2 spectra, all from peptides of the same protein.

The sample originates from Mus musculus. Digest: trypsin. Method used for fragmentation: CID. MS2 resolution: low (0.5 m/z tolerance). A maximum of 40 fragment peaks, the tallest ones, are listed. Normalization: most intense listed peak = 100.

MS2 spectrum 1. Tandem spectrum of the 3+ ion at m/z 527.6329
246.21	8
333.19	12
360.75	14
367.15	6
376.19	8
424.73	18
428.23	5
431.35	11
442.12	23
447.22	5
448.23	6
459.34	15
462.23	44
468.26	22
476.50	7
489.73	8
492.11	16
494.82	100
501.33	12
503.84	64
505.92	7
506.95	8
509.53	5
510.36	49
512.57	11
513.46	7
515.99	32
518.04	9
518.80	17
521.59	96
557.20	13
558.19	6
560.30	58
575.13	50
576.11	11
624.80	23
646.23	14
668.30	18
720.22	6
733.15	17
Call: (tmt)-LTLYQSALESAR
Est. probability: 99%
Ion assignments: 246.21 -> y2, 333.19 -> y3, 367.15 -> y7++, 431.35 -> y8++, 459.34 -> b6-H2O++, 462.23 -> y4, 468.26 -> b6++, 494.82 -> b7-H2O++, 503.84 -> b7++, 512.57 -> y9++, 521.59 -> parent-H2O+++, 557.20 -> b3, 560.30 -> b8++, 575.13 -> y5, 576.11 -> y5 isotope, 624.80 -> b9++, 646.23 -> y6, 668.30 -> b10++, 720.22 -> b4, 733.15 -> y7

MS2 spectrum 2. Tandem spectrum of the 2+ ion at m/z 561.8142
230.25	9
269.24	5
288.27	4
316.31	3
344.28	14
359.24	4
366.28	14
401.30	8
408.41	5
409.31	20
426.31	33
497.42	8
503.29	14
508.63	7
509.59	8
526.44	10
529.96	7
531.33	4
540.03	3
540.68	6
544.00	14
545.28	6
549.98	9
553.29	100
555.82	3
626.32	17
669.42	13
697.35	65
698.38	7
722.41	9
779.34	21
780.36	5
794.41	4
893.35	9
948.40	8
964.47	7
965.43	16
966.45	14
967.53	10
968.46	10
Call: (tmt)-NGPQAPPGR
Est. probability: 99%
Ion assignments: 316.31 -> a1, 344.28 -> b1, 401.30 -> b2, 409.31 -> y4-NH3, 426.31 -> y4, 497.42 -> y5, 553.29 -> parent-H2O++, 626.32 -> b4, 669.42 -> a5, 697.35 -> b5, 698.38 -> b5 isotope, 722.41 -> y7, 779.34 -> y8, 780.36 -> y8 isotope, 794.41 -> b6, 948.40 -> b8

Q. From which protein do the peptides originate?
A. Coiled-coil and C2 domain-containing protein 1A (Cc2d1a, Q8K1A6).

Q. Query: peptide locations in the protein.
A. NGPQAPPGR (5-13), LTLYQSALESAR (143-154).

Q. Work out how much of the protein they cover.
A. 21 of its 943 residues (2%).